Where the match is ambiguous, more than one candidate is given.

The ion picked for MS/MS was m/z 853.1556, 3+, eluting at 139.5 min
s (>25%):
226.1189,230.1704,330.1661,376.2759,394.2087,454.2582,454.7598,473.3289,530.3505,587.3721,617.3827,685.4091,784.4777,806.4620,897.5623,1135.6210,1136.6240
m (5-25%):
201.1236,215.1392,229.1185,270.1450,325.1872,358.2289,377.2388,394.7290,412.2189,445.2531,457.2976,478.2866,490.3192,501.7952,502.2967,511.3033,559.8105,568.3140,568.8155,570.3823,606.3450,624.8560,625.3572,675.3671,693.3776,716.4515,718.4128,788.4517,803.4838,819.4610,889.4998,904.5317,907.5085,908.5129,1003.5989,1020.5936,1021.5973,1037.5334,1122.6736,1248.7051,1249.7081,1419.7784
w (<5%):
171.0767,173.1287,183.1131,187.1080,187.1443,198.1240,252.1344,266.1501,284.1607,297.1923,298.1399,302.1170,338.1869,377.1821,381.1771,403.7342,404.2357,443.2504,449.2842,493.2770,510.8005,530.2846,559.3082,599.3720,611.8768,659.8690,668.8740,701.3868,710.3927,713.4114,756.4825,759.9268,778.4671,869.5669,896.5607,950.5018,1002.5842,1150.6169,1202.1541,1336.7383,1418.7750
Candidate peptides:
- [TMT6plex]-QVLDVLPQVSVISMTMPNK[TMT6plex] | almost certain
Calculated monoisotopic mass: 2556.4425 Da | Intensity explained: 31% | Bond coverage: 15 of 18 | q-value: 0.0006 | Observed mass: 2556.445 Da | Order not shown by the fragments: P7-Q8, V9-V11
Fragment ions:
| m/z | ion |
|---|---|
| 376.2759 | y1 |
| 490.3192 | y2 |
| 587.3721 | y3 |
| 718.4128 | y4 |
| 819.4610 | y5 |
| 950.5018 | y6 |
| 1037.5334 | y7 |
| 1150.6169 | y8 |
| 358.2289 | b1 |
| 457.2976 | b2 |
| 570.3823 | b3 |
| 685.4091 | b4 |
| 784.4777 | b5 |
| 897.5623 | b6 |
| 1122.6736 | b8 |
| 701.3868 | y4-NH3 |
| 756.4825 | a5 |
| 869.5669 | a6 |
| 325.1872 | int PQV |
| 412.2189 | int PQVS |
| 230.1704 | tag ion |

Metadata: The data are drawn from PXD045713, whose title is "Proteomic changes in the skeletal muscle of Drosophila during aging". The material is from Drosophila melanogaster. Experimental condition: run type: fraction series; strain: w1118; material: thorax (skeletal muscle), male; mixed conditions: age 1 week and 8 weeks; fraction: 13. Digested with trypsin. Fragment spectra were generated by HCD and measured on Orbitrap Fusion.